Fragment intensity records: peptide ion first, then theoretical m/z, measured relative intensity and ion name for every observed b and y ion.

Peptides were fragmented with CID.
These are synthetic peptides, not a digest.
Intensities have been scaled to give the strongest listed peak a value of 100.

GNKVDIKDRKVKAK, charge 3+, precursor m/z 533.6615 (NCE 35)
172.072 = 2% b2
200.121 = 6% b4++
218.150 = 7% y2
287.208 = 1% y5++
300.167 = 6% b3
314.177 = 1% b6++
346.245 = 3% y3
365.258 = 26% y6++
378.224 = 2% b7++
399.235 = 24% b4
422.772 = 5% y7++
435.738 = 2% b8++
445.313 = 2% y4
486.819 = 9% y8++
513.788 = 12% b9++
514.262 = 55% b5
543.361 = 47% y9++
573.408 = 4% y5
577.836 = 12% b10++
600.875 = 100% y10++
627.346 = 23% b6
627.370 = 23% b11++
650.409 = 97% y11++
691.417 = 50% b12++
714.456 = 61% y12++
726.936 = 63% b13++
729.509 = 4% y6
755.441 = 4% b7
771.478 = 1% y13++
844.536 = 2% y7
870.468 = 11% b8
972.631 = 1% y8
1026.569 = 1% b9
1154.664 = 1% b10
1253.732 = 1% b11

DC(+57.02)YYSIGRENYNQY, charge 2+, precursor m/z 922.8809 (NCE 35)
276.065 = 1% b2
310.140 = 7% y2
424.183 = 10% y3
439.128 = 8% b3
508.219 = 1% b8++
522.231 = 1% y8++
587.246 = 4% y4
602.192 = 7% b4
622.289 = 2% y10++
629.761 = 3% b10++
689.224 = 7% b5
701.289 = 7% y5
703.820 = 3% y11++
711.293 = 6% b11++
768.315 = 9% b12++
785.352 = 13% y12++
802.308 = 8% b6
830.332 = 8% y6
832.344 = 100% b13++
859.329 = 2% b7
865.367 = 9% y13++
986.433 = 32% y7
1015.430 = 15% b8
1043.454 = 39% y8
1144.473 = 16% b9
1156.538 = 8% y9
1243.570 = 24% y10
1258.516 = 18% b10
1406.634 = 6% y11
1421.579 = 34% b11
1535.622 = 14% b12
1569.697 = 2% y12

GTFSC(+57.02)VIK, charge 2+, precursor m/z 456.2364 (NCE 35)
147.113 = 13% y1
159.076 = 19% b2
260.152 = 9% y4++
260.197 = 9% y2
306.145 = 2% b3
359.265 = 2% y3
377.202 = 90% y6++
393.177 = 6% b4
427.726 = 3% y7++
519.296 = 10% y4
553.208 = 1% b5
606.328 = 42% y5
652.276 = 7% b6
753.396 = 100% y6
765.360 = 33% b7

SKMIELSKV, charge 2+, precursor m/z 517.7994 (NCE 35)
216.134 = 50% b2
246.181 = 9% y2
288.174 = 4% y5++
295.154 = 1% b5++
333.213 = 11% y3
347.175 = 22% b3
395.212 = 2% b7++
410.236 = 2% y7++
446.297 = 23% y4
459.260 = 20% b8++
460.259 = 45% b4
474.283 = 17% y8++
575.340 = 35% y5
589.301 = 18% b5
688.424 = 50% y6
702.385 = 30% b6
789.417 = 28% b7
819.464 = 100% y7
917.512 = 11% b8

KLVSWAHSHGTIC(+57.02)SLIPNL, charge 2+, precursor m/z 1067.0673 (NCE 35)
341.255 = 1% b3
343.198 = 7% y3
428.287 = 1% b4
456.282 = 3% y4
523.780 = 1% b9++
552.291 = 1% b10++
569.366 = 1% y5
614.366 = 2% b5
656.340 = 1% y12++
656.398 = 1% y6
659.357 = 1% b12++
685.403 = 2% b6
739.372 = 1% b13++
760.388 = 1% y14++
816.428 = 3% y7
822.462 = 6% b7
839.430 = 21% b15++
853.428 = 2% y15++
895.972 = 100% b16++
909.494 = 3% b8
929.512 = 3% y8
944.499 = 10% b17++
946.478 = 1% y17++
1001.520 = 26% b18++
1030.560 = 3% y9
1046.553 = 4% b9
1087.582 = 1% y10
1103.574 = 1% b10
1204.622 = 2% b11
1224.641 = 1% y11
1311.673 = 3% y12
1317.706 = 4% b12
1448.731 = 3% y13
1477.737 = 1% b13
1519.769 = 2% y14
1564.769 = 1% b14
1677.853 = 2% b15
1705.848 = 1% y15
1790.937 = 26% b16
1792.880 = 4% y16
1887.990 = 1% b17
1891.948 = 1% y17

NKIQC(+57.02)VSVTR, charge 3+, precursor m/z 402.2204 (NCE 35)
175.119 = 1% y1
188.121 = 1% y3++
231.637 = 7% y4++
242.648 = 3% b4++
243.145 = 5% b2
276.167 = 10% y2
281.171 = 4% y5++
322.663 = 20% b5++
356.229 = 3% b3
361.187 = 12% y6++
372.197 = 72% b6++
375.235 = 16% y3
415.713 = 8% b7++
425.216 = 5% y7++
462.267 = 100% y4
465.247 = 2% b8++
481.758 = 13% y8++
484.288 = 6% b4
515.771 = 2% b9++
545.805 = 4% y9++
561.336 = 9% y5
644.318 = 10% b5
721.366 = 2% y6
743.387 = 4% b6
830.419 = 1% b7
849.425 = 1% y7
929.487 = 1% b8
962.509 = 1% y8
1030.535 = 1% b9

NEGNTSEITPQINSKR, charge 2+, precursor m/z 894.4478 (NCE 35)
301.114 = 2% b3
303.214 = 1% y2
390.246 = 2% y3
415.157 = 1% b4
472.270 = 1% y8++
504.289 = 13% y4
516.205 = 3% b5
593.333 = 3% y10++
603.237 = 1% b6
617.373 = 9% y5
636.849 = 3% y11++
687.373 = 5% y12++
732.279 = 7% b7
744.394 = 7% y13++
745.432 = 3% y6
772.905 = 40% y14++
807.392 = 5% b15++
837.426 = 9% y15++
842.484 = 100% y7
845.364 = 8% b8
943.532 = 63% y8
946.411 = 5% b9
1056.616 = 29% y9
1171.523 = 4% b11
1185.659 = 17% y10
1272.691 = 23% y11
1284.607 = 2% b12
1373.738 = 8% y12
1398.650 = 2% b13
1485.682 = 1% b14
1487.781 = 2% y13
1544.803 = 1% y14
1613.777 = 3% b15

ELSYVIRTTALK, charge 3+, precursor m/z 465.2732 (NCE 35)
130.602 = 1% y2++
147.113 = 1% y1
166.121 = 1% y3++
243.134 = 1% b2
260.197 = 2% y2
267.168 = 1% y5++
330.166 = 1% b3
331.234 = 3% y3
345.219 = 14% y6++
401.761 = 38% y7++
431.245 = 1% b7++
432.282 = 2% y4
451.295 = 100% y8++
532.827 = 26% y9++
533.329 = 26% y5
567.811 = 3% b10++
576.343 = 39% y10++
592.298 = 2% b5
624.353 = 2% b11++
689.430 = 1% y6
802.515 = 1% y7
861.483 = 1% b7
1134.615 = 1% b10

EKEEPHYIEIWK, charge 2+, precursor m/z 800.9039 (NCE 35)
258.145 = 7% b2
333.192 = 18% y2
387.187 = 18% b3
426.237 = 33% y6++
446.276 = 15% y3
457.206 = 17% b7++
516.230 = 12% b4
543.293 = 14% y8++
575.319 = 26% y4
578.269 = 5% b9++
613.283 = 12% b5
634.812 = 10% b10++
672.335 = 49% y10++
688.403 = 27% y5
727.851 = 24% b11++
736.383 = 34% y11++
750.342 = 24% b6
851.466 = 29% y6
913.405 = 7% b7
988.525 = 13% y7
1026.489 = 24% b8
1085.578 = 100% y8
1155.532 = 16% b9
1214.620 = 21% y9
1268.616 = 24% b10
1343.663 = 14% y10
1454.695 = 11% b11
1471.758 = 1% y11